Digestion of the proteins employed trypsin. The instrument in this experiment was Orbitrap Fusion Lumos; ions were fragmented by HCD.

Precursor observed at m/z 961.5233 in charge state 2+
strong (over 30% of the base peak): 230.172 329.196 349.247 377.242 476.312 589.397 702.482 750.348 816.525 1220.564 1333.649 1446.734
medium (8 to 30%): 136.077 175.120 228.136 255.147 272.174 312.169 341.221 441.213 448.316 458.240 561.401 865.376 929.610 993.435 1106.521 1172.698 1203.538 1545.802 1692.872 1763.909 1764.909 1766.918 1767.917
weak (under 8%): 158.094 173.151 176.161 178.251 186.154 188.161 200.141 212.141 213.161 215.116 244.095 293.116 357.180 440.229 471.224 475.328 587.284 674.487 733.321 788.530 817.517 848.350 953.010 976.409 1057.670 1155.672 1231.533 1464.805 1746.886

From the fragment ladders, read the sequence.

The precursor appears at m/z 961.5233 with charge 2+; its neutral mass is 1921.032 Da.

y series, read from the C-terminus, beginning at water plus a proton (19.018):
y1 175.120: +156.102 = R
y2 272.174: +97.054 = P
y3 329.196: +57.022 = G
y4 458.240: +129.044 = E
y5 587.284: +129.044 = E
y6 750.348: +163.064 = Y
y7 865.376: +115.028 = D
y8 993.435: +128.059 = Q
y9 1106.521: +113.086 = L/I
y10 1220.564: +114.043 = N
y11 1333.649: +113.085 = L/I
y12 1446.734: +113.085 = L/I
y13 1545.802: +99.068 = V
Subtracting the last y ion from MH+: 376.24 = F with the terminal +229.16

With a proton (1.007) as the starting point, the b ladder from the N-terminus reads:
b1 377.242: +376.235 = F with the terminal +229.16
b2 476.312: +99.070 = V
b3 589.397: +113.085 = L/I
b4 702.482: +113.085 = L/I
b5 816.525: +114.043 = N
b6 929.610: +113.085 = L/I
b7 1057.670: +128.060 = Q
b8 1172.698: +115.028 = D
b10 1464.805: +292.107 = possibly E + Y (order not shown)

The matching sequence is [+229.1629]-FVLLNLQDYEEGPR, which has a calculated mass of 1921.015 Da. The ladders do not distinguish L from I.

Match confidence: 99%
Fragment assignments: 750.348 (y6), 377.242 (b1), 230.172 (cleaved tag), 476.312 (b2), 589.397 (b3), 329.196 (y3), 816.525 (b5), 349.247 (a1), 1446.734 (y12), 702.482 (b4), 1333.649 (y11), 1220.564 (y10), 458.240 (y4), 448.316 (a2), 312.169 (y3-17), 1545.802 (y13), 255.147 (y2-17), 1172.698 (b8), 1106.521 (y9), 929.610 (b6), 175.120 (y1), 865.376 (y7), 1203.538 (y10-17), 993.435 (y8), 561.401 (a3), 272.174 (y2), 341.221 (internal LLN), 136.077 (imm. Y), 228.136 (internal LN), 441.213 (y4-17), 587.284 (y5), 1057.670 (b7), 848.350 (y7-17), 293.116 (internal YE), 158.094 (y1-17), 788.530 (a5), 244.095 (internal QD), 953.010 (p-17^2), 976.409 (y8-17), 674.487 (a4), 1155.672 (b8-17), 357.180 (internal LQD), 1464.805 (b10), 440.229 (y4-18), 733.321 (y6-17), 471.224 (internal NLQD), 200.141 (internal LN-28), 213.161 (internal VL)